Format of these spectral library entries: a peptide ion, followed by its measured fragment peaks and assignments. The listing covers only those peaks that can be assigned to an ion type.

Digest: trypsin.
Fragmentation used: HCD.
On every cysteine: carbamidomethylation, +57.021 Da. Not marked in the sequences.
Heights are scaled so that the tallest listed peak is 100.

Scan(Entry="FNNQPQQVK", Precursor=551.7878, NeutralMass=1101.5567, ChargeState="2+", mz=np.array([120.0809, 129.1023, 130.0863, 147.1127, 198.1232, 226.1181, 229.0925, 234.1228, 243.1089, 245.0924, 246.1799, 262.1186, 354.1780, 356.2303, 357.1539, 357.2130, 359.1336, 374.2412, 376.1622, 453.2446, 485.2690, 487.1934, 502.2954, 504.2186, 582.3199, 599.3510, 710.3865, 727.4099, 824.4367, 841.4550, 938.4636, 955.4993]), abundance=np.array([91, 87, 13, 23, 2, 9, 2, 2, 10, 13, 13, 36, 18, 8, 3, 8, 19, 8, 10, 13, 3, 4, 4, 3, 3, 100, 15, 3, 6, 32, 6, 8]), annotation=["Imm-F", "y1-H2O", "y1-NH3", "y1", "int(QP-CO)", "int(QP)", "int(NN)", "a2", "int(NQ)", "b2-NH3", "y2", "b2", "int(QPQ)", "y3-H2O", "int(NNQ)", "y3-NH3", "b3-NH3", "y3", "b3", "int(PQQV)", "y4-NH3", "b4-NH3", "y4", "b4", "y5-NH3", "y5", "y6-NH3", "y6", "y7-NH3", "y7", "b8-H2O", "y8"])
Posterior probability: 99%

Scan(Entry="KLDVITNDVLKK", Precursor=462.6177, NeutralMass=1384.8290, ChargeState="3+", mz=np.array([129.1023, 130.0864, 147.1128, 242.1860, 257.1965, 275.2076, 328.1854, 329.1451, 331.1248, 339.2025, 340.1880, 357.2127, 388.2913, 409.2390, 428.2896, 439.2569, 456.2824, 456.9426, 457.2797, 465.7844, 487.3611, 515.3176, 541.3697, 552.3391, 569.3667, 572.8295, 584.3781, 602.3886, 629.3672, 652.4045, 699.4000, 716.4309, 784.4549, 800.4542, 817.4786, 899.4849, 930.5583]), abundance=np.array([100, 14, 23, 16, 3, 13, 8, 5, 5, 4, 4, 6, 20, 5, 7, 12, 30, 8, 9, 3, 10, 2, 6, 3, 20, 4, 3, 15, 5, 3, 10, 19, 4, 11, 25, 10, 5]), annotation=["y1-H2O", "y1-NH3", "y1", "b2", "y2-H2O", "y2", "int(LDV)", "int(NDV)", "int(TND)", "b3-H2O", "b3-NH3", "b3", "y3", "y7++", "a4", "b4-NH3", "b4", "p-NH3+++", "p-NH3+++ 13C", "y8++", "y4", "y9++", "a5", "b5-NH3", "b5", "y10++", "y5-H2O", "y5", "y11++", "b6-H2O", "y6-NH3", "y6", "b7", "y7-NH3", "y7", "b8", "y8"])
Posterior probability: 99%